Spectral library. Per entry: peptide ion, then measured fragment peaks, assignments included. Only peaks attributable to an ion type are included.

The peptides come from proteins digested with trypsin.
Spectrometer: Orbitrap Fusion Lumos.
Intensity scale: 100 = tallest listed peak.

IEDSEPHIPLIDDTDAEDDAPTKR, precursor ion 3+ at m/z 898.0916
175.119 62 y1
215.138 30 a2
243.133 18 b2
501.313 40 y4
572.351 100 y5
687.376 39 y6
802.403 41 y7
808.347 35 b7
893.434 20 a8
921.431 31 b8
931.447 36 y8
1002.486 44 y9
1117.520 32 y10
1218.553 13 y11
1448.615 22 y13
Conf.: 99%

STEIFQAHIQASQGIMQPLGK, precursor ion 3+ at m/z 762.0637
101.070 7 immonium Q
102.055 12 immonium E
110.071 6 immonium H
120.081 15 immonium F
129.102 11 y1-H2O
161.092 22 a2
171.076 41 b2-H2O
189.086 19 b2
204.134 26 y2
209.102 7 int(AH)
214.155 14 int(IQ-CO)
231.097 6 int(TE)
242.149 6 int(IQ)
260.105 10 int(MQ)
268.166 5 int(PLG)
276.132 7 int(FQ)
300.118 59 b3-H2O
317.218 9 y3
318.128 28 b3
396.259 7 y4-H2O
414.270 100 y4
431.213 7 b4
450.244 6 int(QAHI)
484.229 7 int(FQAH)
525.302 14 y5-NH3
542.331 6 y5
673.370 23 y6
754.407 6 y14 2+
754.902 6 y14 2+ M+1
786.454 5 y7
843.475 33 y8
1058.561 14 y10
1129.593 13 y11
1240.646 6 y12-NH3
1257.656 15 y12
1370.737 12 y13
1853.965 27 y17
2096.086 13 y19
Conf.: 99%